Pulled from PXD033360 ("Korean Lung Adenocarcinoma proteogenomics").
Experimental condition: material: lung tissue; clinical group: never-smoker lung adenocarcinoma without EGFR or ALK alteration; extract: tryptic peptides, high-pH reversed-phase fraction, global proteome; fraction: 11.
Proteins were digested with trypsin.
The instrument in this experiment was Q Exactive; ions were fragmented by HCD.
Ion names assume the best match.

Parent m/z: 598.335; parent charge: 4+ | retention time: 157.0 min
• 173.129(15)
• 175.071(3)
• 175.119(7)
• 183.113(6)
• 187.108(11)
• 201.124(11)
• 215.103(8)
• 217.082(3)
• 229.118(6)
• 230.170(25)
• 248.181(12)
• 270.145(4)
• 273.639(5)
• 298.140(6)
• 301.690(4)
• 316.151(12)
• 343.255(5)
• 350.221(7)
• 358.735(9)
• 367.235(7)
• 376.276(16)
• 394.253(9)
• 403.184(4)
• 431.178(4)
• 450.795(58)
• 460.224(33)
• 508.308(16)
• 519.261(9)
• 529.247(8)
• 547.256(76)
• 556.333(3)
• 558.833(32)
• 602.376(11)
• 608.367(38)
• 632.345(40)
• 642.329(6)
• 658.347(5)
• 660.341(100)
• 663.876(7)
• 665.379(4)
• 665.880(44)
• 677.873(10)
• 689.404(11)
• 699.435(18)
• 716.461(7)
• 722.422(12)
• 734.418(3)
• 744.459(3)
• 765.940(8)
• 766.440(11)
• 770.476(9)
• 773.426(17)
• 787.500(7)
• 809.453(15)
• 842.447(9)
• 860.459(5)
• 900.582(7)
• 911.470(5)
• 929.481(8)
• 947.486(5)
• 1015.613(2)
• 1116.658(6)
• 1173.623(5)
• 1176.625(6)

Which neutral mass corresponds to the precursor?
Multiplying (m/z − 1.00728) by 4 gives a neutral mass of 2389.311 Da.

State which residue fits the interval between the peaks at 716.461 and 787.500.
Observed 71.039, residue mass 71.037, matched to alanine (A).

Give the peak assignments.
376.276 (y1 +K(tmt)) | 716.461 (y4 +PSR) | 358.735 (y4++) | 787.500 (y5 +A) | 394.253 (y5++) | 900.582 (y6 +I) | 450.795 (y6++) | 1015.613 (y7 +D) | 508.308 (y7++) | 1116.658 (y8 +T) | 558.833 (y8++) | 608.367 (y9++ +V) | 665.880 (y10++ +D) | 722.422 (y11++ +L) | 765.940 (y12++ +S) | 809.453 (y13++ +S) | 460.224 (b2 +(tmt)-DD) | 547.256 (b3 +S) | 660.341 (b4 +I) | 773.426 (b5 +I) | 860.459 (b6 +S) | 947.486 (b7 +S) | 699.435 (y4-NH3) | 350.221 (y4-NH3++) | 770.476 (y5-NH3) | 529.247 (b3-H2O) | 642.329 (b4-H2O) | 842.447 (b6-H2O) | 929.481 (b7-H2O) | 519.261 (a3) | 632.345 (a4) | 173.129 (int(SI-CO)) | 175.071 (int(SS)) | 183.113 (int(SI-H2O)) | 187.108 (int(DV-CO)) | 201.124 (int(SI)) | 215.103 (int(DV)) | 217.082 (int(TD)) | 229.118 (int(LD)) | 298.140 (int(DSI-H2O)) | 316.151 (int(DSI)) | 403.184 (int(SSLD)) | 431.178 (int(DVTD)) | 230.170 (cleaved tag) | 766.440 (y12++ iso1)

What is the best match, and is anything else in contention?
1. (tmt)-DDSIISSLDVTDIAPSRK(tmt) (almost certain)

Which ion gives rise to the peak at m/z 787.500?
Assignment for m/z 787.500: y5, i.e. the last 5 residues (APSRK), charge 1+.